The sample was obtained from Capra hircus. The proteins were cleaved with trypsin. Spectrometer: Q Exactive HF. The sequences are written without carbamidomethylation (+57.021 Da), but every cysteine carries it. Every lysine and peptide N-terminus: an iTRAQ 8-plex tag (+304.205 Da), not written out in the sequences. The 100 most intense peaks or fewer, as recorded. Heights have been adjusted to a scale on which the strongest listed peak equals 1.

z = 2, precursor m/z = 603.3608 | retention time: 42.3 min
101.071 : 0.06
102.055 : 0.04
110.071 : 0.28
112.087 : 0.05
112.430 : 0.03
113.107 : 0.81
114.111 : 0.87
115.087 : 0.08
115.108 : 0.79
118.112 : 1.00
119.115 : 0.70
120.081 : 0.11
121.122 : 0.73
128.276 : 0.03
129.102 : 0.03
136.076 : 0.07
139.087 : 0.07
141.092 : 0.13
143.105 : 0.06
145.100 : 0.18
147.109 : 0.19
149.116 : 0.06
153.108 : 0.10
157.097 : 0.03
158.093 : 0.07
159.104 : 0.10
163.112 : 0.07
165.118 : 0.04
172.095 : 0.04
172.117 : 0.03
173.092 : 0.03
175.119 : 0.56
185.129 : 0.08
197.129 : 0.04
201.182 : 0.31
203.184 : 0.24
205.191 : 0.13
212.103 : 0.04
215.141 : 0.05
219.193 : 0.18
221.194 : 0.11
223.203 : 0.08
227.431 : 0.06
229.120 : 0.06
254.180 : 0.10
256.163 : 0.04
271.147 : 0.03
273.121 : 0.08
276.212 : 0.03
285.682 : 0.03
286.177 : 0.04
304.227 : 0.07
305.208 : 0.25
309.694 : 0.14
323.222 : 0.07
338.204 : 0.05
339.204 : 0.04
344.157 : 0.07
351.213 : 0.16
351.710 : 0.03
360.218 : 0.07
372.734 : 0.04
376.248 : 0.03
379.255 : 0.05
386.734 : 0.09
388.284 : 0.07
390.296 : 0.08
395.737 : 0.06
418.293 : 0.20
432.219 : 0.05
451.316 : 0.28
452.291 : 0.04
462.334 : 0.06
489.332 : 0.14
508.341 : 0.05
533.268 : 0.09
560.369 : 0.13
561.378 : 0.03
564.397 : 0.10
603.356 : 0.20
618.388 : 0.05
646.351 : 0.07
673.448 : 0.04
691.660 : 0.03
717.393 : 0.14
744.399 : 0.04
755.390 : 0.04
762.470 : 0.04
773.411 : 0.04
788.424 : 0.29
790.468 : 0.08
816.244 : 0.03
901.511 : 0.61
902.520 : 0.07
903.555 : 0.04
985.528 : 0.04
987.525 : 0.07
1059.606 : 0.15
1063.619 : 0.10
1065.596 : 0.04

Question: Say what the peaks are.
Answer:
y1 +R	175.12
y4 +AAD	432.22
y5 +T	533.27
y6 +L	646.35
y7 +A	717.39
y8 +A	788.42
b1 +L	418.29
b2 +A	489.33
b3 +A	560.37
b4 +L	673.45
y1-NH3	158.09
y2-NH3	273.12
y3-NH3	344.16
a1	390.30
prec 2+	603.36
int AAL	256.16
int ALT	286.18
imm(R-NH3)	112.09
reporter ion	113.11
reporter ion	114.11
reporter ion	115.11
reporter ion	118.11
reporter ion	119.12
reporter ion	121.12

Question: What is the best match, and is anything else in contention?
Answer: LAALTAADR
Certainty: 99%

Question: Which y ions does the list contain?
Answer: y1, y4, y5, y6, y7 and y8.

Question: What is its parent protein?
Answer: Carnitine O-palmitoyltransferase 1, muscle isoform (A0A8C2S840), residues 380 to 388 (other genes whose proteins hold it: 10).

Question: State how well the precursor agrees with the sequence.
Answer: The theoretical value, m/z 603.3614, yields a relative error of -1.0 ppm.